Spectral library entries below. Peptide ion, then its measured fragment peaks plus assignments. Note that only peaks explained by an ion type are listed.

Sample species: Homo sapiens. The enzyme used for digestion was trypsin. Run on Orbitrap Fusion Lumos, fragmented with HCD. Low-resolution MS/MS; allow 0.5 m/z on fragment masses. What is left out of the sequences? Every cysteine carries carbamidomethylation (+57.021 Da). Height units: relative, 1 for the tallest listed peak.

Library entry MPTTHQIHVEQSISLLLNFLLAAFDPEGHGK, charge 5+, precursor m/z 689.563
204.12   0.22 <y2+>
341.07   0.32 <y3+>
514.90   0.22 <y10++>
624.29   1.00 <y6+>
625.37   0.35 <y6+ isotope>
628.30   0.22 <y12++>
651.92   0.37 <b11++>
695.49   0.40 <b12++>
739.38   0.33 <y7+>
795.60   0.88 <b14++>
815.23   0.35 <y15++>
852.34   0.39 <b15++>
886.32   0.54 <y8+>
887.50   0.32 <y8+ isotope>
908.82   0.40 <b16++>
957.45   0.68 <y9+>
958.59   0.37 <y9+ isotope>
971.91   0.24 <y18++>
1028.53   0.97 <y10+>
1029.52   0.43 <y10+ isotope>
1141.58   0.60 <y11+>
P(correct): 99%